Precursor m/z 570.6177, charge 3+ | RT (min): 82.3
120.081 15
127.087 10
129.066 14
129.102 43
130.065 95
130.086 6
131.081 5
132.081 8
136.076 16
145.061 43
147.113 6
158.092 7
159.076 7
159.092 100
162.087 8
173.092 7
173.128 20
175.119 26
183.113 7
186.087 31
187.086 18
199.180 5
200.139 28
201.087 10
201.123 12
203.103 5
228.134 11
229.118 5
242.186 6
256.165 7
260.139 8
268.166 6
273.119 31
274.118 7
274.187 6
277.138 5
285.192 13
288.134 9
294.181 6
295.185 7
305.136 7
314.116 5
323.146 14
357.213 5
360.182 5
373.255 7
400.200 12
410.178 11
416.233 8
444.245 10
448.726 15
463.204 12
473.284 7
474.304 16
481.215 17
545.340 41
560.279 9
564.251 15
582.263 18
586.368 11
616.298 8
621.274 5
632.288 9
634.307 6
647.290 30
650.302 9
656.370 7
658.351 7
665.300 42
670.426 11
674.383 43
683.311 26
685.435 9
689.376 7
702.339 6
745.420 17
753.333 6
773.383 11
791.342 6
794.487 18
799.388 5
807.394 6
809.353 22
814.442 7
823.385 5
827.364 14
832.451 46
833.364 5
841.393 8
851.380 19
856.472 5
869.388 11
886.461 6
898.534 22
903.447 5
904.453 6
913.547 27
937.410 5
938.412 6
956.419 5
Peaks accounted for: y8 = 832.451, y6 = 674.383, y5 = 545.340, y1 = 175.119, y7 = 745.420, y4 = 474.304, b2 = 285.192, b5-H2O = 632.288, b5 = 650.302, b3 = 416.233, y3 = 373.255, y1-NH3 = 158.092, y6-H2O = 656.370, y8-H2O = 814.442, b2-NH3 = 268.166, y2 = 274.187
Proposed peptide: LK(carb)MM(ox)SPMSAEATVVR
Estimated confidence: fair
Lower-ranked matches: (carb)-LKMM(ox)SPMSAEATVVR - speculative
Positional isomers that this scan does not fully resolve.

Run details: The peptides result from digestion with trypsin. Measured on Q Exactive HF (HCD).